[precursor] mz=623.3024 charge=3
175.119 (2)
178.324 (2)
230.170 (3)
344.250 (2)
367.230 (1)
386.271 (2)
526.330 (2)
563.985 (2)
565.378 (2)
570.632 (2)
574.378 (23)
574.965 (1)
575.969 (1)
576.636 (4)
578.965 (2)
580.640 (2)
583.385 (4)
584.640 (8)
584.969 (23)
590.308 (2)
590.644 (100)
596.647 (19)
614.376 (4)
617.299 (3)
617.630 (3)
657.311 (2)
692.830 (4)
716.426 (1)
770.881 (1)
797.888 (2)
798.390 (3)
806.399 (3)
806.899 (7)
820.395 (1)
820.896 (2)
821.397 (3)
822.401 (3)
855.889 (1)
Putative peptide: (+229.16)-RAS(+79.97)C(+45.99)SSSTGGSK(+229.16)R (0.25); alternatively (+229.16)-RASC(+45.99)SS(+79.97)STGGSK(+229.16)R (0.20); alternatively (+229.16)-RASC(+45.99)S(+79.97)SSTGGSK(+229.16)R (0.15); alternatively (+229.16)-RASC(+45.99)SSS(+79.97)TGGSK(+229.16)R (0.15)
Measured neutral mass: 1866.885 Da
What each peak is for the first candidate: 175.119 (y1), 230.170 (tag ion), 367.230 (y5 2+), 386.271 (b1), 526.330 (b3-H3PO4), 590.644 (parent-H3PO4 3+), 617.299 (parent-H2O 3+), 617.630 (parent-NH3 3+), 657.311 (y11-H3PO4 2+), 692.830 (y12-H3PO4 2+), 716.426 (y5-NH3), 798.390 (b12-H3PO4 2+)

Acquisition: The origin of the sample is Mus musculus. Cleaved with trypsin. The mass spectrometer used for acquisition was Orbitrap Fusion Lumos.